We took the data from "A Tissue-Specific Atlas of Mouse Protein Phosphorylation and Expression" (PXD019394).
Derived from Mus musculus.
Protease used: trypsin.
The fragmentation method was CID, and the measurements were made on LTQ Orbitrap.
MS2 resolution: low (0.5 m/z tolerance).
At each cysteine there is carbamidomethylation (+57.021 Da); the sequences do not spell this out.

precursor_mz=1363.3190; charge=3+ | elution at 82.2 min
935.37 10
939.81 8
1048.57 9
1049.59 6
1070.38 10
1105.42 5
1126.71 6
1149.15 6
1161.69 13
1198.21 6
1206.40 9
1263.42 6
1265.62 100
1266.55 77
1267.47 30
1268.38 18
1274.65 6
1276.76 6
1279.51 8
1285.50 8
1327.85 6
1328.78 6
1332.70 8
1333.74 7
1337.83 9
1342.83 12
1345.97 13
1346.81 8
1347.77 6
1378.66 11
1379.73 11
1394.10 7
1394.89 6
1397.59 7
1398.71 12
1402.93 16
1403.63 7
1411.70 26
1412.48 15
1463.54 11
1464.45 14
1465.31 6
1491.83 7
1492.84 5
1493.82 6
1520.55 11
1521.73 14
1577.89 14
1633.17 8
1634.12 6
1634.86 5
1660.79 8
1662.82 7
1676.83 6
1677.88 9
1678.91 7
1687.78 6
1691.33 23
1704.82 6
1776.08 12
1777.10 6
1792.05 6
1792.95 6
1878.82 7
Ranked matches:
1. AYSGSQIDILIDQGKDDEFLSN[Deamidated]GQLLPDN[Deamidated]FIAACTEK | 55%
2. AYSGSQIDILIDQ[Deamidated]GKDDEFLSN[Deamidated]GQLLPDNFIAACTEK | 10%
3. AYSGSQIDILIDQGKDDEFLSN[Deamidated]GQ[Deamidated]LLPDNFIAACTEK | 10%
4. none of these | 25%
Observed mass: 4086.935 Da
Matched peaks for the leading candidate: 935.37 b9, 1048.57 b10 or b19 2+, 1070.38 y19 2+, 1161.69 b11, 1206.40 b22 2+, 1276.76 b12, 1285.50 y35 3+, 1342.83 y24 2+, 1379.73 y12, 1402.93 b26-H2O 2+, 1411.70 b26 2+, 1464.45 y26 2+, 1677.88 y15, 1678.91 y15 M+1, 1687.78 b16-NH3, 1691.33 y30 2+, 1704.82 b16